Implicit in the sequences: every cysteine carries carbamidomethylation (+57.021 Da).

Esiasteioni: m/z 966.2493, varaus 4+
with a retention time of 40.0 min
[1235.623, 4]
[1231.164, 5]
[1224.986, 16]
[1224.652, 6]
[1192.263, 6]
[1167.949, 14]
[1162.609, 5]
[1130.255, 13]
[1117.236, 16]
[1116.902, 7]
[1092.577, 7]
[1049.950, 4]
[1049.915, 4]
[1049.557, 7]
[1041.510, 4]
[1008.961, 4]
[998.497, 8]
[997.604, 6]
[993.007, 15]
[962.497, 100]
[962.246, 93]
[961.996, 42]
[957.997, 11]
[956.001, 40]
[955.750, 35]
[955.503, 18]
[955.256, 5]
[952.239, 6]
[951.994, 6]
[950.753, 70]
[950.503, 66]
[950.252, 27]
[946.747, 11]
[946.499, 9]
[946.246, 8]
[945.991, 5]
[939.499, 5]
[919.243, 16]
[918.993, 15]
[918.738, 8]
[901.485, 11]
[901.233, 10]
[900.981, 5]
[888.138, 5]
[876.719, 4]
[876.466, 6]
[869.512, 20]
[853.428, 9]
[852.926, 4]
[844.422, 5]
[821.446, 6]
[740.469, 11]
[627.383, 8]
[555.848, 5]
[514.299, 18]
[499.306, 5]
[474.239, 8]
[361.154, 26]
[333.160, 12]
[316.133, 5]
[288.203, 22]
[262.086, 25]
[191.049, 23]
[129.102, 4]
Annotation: 962.497 precursor-NH3++++ 2nd isotope | 962.246 precursor-NH3++++ isotope | 950.753 precursor-CH4SO++++ 2nd isotope | 950.503 precursor-CH4SO++++ isotope | 961.996 precursor-NH3++++ | 950.252 precursor-CH4SO++++ | 361.154 b3 | 262.086 b2 | 191.049 b1 | 288.203 y2 | 869.512 y7 | 514.299 y4 | 919.243 y32++++ 2nd isotope | 1224.986 y32+++ isotope | 1117.236 b29+++ isotope | 918.993 y32++++ isotope | 1167.949 y30+++ | 1130.255 y29+++ | 333.160 a3 | 740.469 y6 | 901.485 y31++++ 2nd isotope | 901.233 y31++++ isotope | 474.239 b4 | 627.383 y5 | 998.497 b26+++ | 918.738 y32++++ | 1116.902 b29+++ | 997.604 y8 | 1224.652 y32+++ | 1192.263 b31+++ | 900.981 y31++++ | 555.848 y9++ | 499.306 y8++ | 1231.164 y21++ | 1041.510 b27+++
Candidate sequences: {"[+43.0058]-M[+15.9949]AVLNEQVKEAEGSSAEYKKEIEELKELLPEIR": "90%"}
Modified residues: carbamylation on the N-terminus and oxidation on M1; Elemental formula: C167H277N43O59S; Calculated monoisotopic mass: 3860.9718 Da; Precursor mass error: -0.9 ppm; Bond coverage: 12 of 32; Protein: Nuclear autoantigenic sperm protein (NASP, P49321); Location: 618-650; Organism: Homo sapiens

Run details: Sample: Homo sapiens. The sample: clinical group: histologically normal; time: fetal; material: ovary; extract: basic reversed-phase peptide fractionation; method: basic reversed-phase fractionation, LTQ Orbitrap Velos; fraction: 22. The peptides come from proteins digested with trypsin. The technique used to fragment the peptides was HCD.